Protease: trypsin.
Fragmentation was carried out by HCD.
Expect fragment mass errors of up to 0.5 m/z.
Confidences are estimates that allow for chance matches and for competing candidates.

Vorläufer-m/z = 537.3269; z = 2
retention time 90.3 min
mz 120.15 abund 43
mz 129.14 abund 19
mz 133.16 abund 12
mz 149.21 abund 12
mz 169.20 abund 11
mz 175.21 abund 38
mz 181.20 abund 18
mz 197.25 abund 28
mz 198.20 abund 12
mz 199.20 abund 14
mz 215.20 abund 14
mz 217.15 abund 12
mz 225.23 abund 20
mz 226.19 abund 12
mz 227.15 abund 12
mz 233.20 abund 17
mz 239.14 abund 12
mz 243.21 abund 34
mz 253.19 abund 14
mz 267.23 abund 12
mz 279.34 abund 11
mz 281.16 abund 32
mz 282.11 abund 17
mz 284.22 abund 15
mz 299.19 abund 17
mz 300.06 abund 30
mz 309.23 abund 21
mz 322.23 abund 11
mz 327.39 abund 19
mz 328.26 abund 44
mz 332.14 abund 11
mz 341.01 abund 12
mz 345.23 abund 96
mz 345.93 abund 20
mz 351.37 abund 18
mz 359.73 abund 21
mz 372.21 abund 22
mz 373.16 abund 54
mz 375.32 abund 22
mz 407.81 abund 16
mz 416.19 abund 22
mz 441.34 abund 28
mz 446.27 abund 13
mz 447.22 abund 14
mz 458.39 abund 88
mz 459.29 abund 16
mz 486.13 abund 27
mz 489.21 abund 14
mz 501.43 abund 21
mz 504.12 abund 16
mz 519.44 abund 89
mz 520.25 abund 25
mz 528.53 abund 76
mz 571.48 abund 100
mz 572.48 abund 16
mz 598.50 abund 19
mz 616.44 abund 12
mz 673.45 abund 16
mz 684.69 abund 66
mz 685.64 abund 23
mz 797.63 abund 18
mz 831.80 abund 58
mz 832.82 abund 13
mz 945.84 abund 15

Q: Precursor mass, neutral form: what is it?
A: In daltons, 1072.639, from (m/z − 1.00728) × 2.

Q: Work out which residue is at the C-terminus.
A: Residue: arginine (R).

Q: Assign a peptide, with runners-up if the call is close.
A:
1. QNFILLGLR - secure, 99%

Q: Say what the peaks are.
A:
m/z 571.48: y5
m/z 345.23: y3
m/z 458.39: y4
m/z 528.53: precursor-H2O++
m/z 684.69: y6
m/z 831.80: y7
m/z 373.16: b3-NH3
m/z 328.26: y3-NH3
m/z 120.15: F immonium
m/z 175.21: y1
m/z 243.21: b2
m/z 441.34: y4-NH3
m/z 685.64: y6 iso1
m/z 372.21: b3-H2O
m/z 225.23: b2-H2O
m/z 598.50: b5-H2O
m/z 327.39: y3-H2O
m/z 459.29: y4 iso1
m/z 572.48: y5 iso1
m/z 215.20: a2
m/z 832.82: y7 iso1
m/z 616.44: b5

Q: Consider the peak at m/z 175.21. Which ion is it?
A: Assignment for m/z 175.21: y1, i.e. the last residue (R), charge 1+.

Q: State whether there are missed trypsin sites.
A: No site was missed.

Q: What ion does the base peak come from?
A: The signal at m/z 571.48 is annotated y5: the last 5 residues (LLGLR), charge 1+.

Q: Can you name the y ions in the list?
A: y1, y3, y4, y5, y6 and y7.